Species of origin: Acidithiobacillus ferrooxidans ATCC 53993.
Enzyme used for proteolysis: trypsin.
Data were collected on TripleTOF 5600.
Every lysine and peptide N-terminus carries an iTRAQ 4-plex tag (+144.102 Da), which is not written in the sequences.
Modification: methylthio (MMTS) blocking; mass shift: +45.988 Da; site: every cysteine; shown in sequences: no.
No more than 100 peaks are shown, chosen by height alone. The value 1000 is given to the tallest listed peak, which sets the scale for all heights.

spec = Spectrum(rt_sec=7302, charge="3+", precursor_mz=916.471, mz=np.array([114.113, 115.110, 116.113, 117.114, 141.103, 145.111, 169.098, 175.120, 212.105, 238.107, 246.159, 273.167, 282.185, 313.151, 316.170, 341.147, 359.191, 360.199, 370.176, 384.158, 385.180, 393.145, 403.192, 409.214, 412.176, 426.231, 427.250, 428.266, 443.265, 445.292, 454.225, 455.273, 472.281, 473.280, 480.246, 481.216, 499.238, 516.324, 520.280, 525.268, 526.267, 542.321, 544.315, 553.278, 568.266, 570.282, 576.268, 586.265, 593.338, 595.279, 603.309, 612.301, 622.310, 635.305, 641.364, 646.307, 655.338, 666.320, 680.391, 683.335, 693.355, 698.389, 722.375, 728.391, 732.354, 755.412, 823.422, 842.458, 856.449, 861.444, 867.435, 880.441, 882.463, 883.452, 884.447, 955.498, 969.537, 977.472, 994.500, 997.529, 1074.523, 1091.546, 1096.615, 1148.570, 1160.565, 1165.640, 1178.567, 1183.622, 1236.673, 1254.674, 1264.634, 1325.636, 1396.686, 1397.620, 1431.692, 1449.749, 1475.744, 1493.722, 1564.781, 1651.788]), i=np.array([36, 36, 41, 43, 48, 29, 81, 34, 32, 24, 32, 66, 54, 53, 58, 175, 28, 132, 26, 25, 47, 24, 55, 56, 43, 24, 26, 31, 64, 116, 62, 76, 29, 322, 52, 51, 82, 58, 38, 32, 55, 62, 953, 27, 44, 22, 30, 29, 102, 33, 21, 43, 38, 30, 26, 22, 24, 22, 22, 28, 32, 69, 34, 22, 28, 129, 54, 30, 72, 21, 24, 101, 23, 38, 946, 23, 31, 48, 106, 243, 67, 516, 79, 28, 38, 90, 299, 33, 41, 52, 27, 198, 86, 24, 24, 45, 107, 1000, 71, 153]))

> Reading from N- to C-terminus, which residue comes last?
It is arginine (R).

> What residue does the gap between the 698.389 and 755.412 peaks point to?
The gap is 57.023, which matches glycine (G), residue mass 57.021.

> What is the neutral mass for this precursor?
Neutral mass = 3 × (m/z − 1.00728) = 2746.391 Da.

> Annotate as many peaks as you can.
y1+ at 175.120; y2+ at 246.159; y3+ at 409.214; y4+ at 480.246; y5+ at 593.338; y6+ at 722.375; y7+ at 823.422; y8+ at 880.441; y9+ at 994.500; y10+ at 1091.546; y11+ at 1178.567; y12+ at 1325.636; y13+ at 1396.686; y14+ at 1493.722; y15+ at 1564.781; y16+ at 1651.788; b1+ at 273.167; b2+ at 360.199; b3+ at 473.280; b4+ at 544.315; b5+ at 641.364; b6+ at 698.389; b7+ at 755.412; b8+ at 884.447; b9+ at 997.529; b10+ at 1096.615; b11+ at 1183.622; b12+ at 1254.674; y9-NH3+ at 977.472; y10-NH3+ at 1074.523; y11-H2O+ at 1160.565; y14-H2O+ at 1475.744; b3-H2O+ at 455.273; b6-H2O+ at 680.391; b8-NH3+ at 867.435; b11-H2O+ at 1165.640; b12-H2O+ at 1236.673; a3+ at 445.292; a4+ at 516.324; a9+ at 969.537; PAFS internal at 403.192; PGGEI internal at 454.225; reporter ion at 114.113; reporter ion at 115.110; reporter ion at 116.113; reporter ion at 117.114

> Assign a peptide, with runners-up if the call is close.
QSIAPGGEIVSAPAFSPNGTELAYAR
P(correct): 0.99